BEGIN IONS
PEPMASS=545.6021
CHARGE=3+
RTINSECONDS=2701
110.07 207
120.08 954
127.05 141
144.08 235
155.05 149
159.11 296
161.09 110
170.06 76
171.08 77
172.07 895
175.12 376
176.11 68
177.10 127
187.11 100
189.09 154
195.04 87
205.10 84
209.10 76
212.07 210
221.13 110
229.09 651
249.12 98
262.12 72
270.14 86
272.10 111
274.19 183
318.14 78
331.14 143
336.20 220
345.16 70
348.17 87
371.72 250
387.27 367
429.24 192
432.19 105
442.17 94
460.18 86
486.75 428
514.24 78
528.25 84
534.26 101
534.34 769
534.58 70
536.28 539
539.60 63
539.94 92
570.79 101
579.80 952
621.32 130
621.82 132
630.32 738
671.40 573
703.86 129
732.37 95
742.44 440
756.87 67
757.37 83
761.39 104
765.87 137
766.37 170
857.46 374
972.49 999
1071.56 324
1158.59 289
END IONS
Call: NGGFTSVDDAHFLVR
How sure: 99%
Formula: C72H107N21O23
Theoretical neutral mass: 1633.7849 Da
Mass error: -0.2 ppm
Backbone bonds with an ion: 13 of 14
Protein: Histidine ammonia-lyase (HAL, P42357)
Species: Homo sapiens
Interpreted peaks:
110.07  imm(H)
120.08  imm(F)
144.08  a2
155.05  b2-NH3
159.11  internal SV-CO
161.09  internal TS-CO
171.08  internal TS-H2O
172.07  b2
175.12  y1
177.10  internal GF-CO
187.11  internal SV
189.09  internal TS
205.10  internal GF
209.10  internal AH
212.07  b3-NH3
221.13  internal FT-CO
229.09  b3
249.12  internal FT
262.12  internal GGF
274.19  y2
336.20  y5++
371.72  y6++
387.27  y3
429.24  y7++
460.18  b5-NH3
486.75  y8++
534.34  y4
536.28  y9++
539.60  parent-H2O+++
539.94  parent-H2O+++ iso1
570.79  y10-H2O++
579.80  y10++
621.32  y11-H2O++
621.82  y11-H2O++ iso1
630.32  y11++
671.40  y5
703.86  y12++
732.37  y13++
742.44  y6
857.46  y7
972.49  y8
1071.56  y9
1158.59  y10

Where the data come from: The origin of the sample is Homo sapiens. Spectra were acquired by HCD fragmentation.